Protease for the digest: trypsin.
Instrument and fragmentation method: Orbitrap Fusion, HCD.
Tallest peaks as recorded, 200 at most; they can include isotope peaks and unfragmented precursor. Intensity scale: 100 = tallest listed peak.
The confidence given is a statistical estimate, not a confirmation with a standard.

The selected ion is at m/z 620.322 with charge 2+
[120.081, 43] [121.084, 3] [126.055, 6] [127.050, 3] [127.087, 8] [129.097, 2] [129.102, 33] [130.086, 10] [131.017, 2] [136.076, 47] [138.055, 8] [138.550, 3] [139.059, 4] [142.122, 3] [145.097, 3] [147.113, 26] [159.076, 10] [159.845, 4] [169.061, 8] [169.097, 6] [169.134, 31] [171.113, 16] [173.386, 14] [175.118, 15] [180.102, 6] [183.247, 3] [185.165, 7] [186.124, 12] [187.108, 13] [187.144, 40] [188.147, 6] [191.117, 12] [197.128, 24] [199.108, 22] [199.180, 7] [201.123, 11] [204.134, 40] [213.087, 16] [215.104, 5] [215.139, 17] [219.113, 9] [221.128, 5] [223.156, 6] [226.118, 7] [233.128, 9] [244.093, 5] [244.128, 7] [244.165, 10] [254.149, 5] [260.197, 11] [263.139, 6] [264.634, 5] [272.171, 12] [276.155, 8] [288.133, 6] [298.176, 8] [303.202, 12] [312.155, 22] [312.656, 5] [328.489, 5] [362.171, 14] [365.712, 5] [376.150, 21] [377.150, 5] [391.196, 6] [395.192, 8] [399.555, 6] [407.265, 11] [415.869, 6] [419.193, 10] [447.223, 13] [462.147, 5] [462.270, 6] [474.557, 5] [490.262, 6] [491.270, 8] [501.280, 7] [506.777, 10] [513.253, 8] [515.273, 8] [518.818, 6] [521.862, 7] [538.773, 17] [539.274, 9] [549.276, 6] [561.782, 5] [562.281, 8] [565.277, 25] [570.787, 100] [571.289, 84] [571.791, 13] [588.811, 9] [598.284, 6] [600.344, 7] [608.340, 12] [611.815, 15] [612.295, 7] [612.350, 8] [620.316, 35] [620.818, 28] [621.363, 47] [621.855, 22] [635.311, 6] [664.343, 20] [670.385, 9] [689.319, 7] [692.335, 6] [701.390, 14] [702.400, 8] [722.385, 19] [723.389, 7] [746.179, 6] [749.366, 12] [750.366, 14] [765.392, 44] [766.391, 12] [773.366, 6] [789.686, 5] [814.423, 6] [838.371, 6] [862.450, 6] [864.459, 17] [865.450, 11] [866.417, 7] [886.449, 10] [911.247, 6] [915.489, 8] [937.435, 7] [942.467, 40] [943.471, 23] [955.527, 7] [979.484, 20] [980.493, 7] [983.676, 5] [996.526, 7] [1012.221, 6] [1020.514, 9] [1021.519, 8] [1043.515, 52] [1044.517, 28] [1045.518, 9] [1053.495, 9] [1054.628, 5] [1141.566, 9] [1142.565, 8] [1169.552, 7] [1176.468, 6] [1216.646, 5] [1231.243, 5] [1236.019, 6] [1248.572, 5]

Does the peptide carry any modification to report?
No reportable modification.

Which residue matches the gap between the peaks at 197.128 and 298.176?
A gap of 101.048 fits threonine (T), residue mass 101.048.

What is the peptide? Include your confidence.
VPTGYNGTFVGK (99%)

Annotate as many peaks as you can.
120.081 -> immonium F | 121.084 -> immonium F isotope | 129.102 -> y1-H2O | 130.086 -> y1-NH3 | 136.076 -> immonium Y | 147.113 -> y1 | 169.134 -> a2 | 186.124 -> y2-H2O | 187.108 -> y2-NH3 | 197.128 -> b2 | 204.134 -> y2 | 298.176 -> b3 | 303.202 -> y3 | 419.193 -> internal PTGY | 513.253 -> y10-H2O^2+ | 561.782 -> y11-H2O^2+ | 570.787 -> y11^2+ | 571.289 -> y11^2+ isotope | 571.791 -> y11^2+ 2nd isotope | 608.340 -> y6 | 689.319 -> b7 | 722.385 -> y7 | 723.389 -> y7 isotope | 937.435 -> b9 | 942.467 -> y9 | 943.471 -> y9 isotope | 1043.515 -> y10 | 1044.517 -> y10 isotope | 1045.518 -> y10 2nd isotope

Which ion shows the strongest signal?
m/z: 570.787 | Ion: y11^2+ | Description: the last 11 residues (PTGYNGTFVGK), charge 2+

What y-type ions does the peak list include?
y1, y2, y3, y6, y7, y9, y10 and y11.